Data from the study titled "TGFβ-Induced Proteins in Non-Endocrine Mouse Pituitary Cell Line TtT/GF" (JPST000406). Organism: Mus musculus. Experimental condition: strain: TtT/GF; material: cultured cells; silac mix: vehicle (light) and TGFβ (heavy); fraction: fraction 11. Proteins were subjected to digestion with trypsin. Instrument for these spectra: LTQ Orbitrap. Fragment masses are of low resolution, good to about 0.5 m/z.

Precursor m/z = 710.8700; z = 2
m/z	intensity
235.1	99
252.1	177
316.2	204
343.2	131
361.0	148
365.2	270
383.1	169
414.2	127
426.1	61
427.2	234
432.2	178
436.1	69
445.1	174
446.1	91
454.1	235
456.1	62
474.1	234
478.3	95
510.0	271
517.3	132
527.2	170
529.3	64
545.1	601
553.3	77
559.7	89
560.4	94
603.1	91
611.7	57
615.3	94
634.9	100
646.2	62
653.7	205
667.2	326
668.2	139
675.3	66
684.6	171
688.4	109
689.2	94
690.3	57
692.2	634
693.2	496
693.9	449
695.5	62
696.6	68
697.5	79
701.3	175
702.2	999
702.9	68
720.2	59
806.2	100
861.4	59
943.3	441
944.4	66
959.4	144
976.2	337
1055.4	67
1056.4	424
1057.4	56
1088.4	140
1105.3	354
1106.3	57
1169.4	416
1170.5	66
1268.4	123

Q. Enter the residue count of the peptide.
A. Residue count: 11.

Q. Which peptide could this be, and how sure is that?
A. NHLLHVFDEYK[Label:13C(6)] [99%]

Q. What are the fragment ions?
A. y2 (316.2) | y3 (445.1) | y6 (806.2) | y7 (943.3) | y8 (1056.4) | y9 (1169.4) | y10²⁺ (653.7) | b2 (252.1) | b3 (365.2) | b4 (478.3) | b5 (615.3) | b7 (861.4) | b8 (976.2) | b9 (1105.3) | b9²⁺ (553.3) | b10 (1268.4) | b10²⁺ (634.9) | y3-H2O (427.2) | b8-NH3 (959.4) | b9-NH3 (1088.4) | y7 13C (944.4) | y8 13C (1057.4) | b9 13C (1106.3) | y9 13C (1170.5)

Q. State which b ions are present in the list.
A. b2, b3, b4, b5, b7, b8, b9 and b10.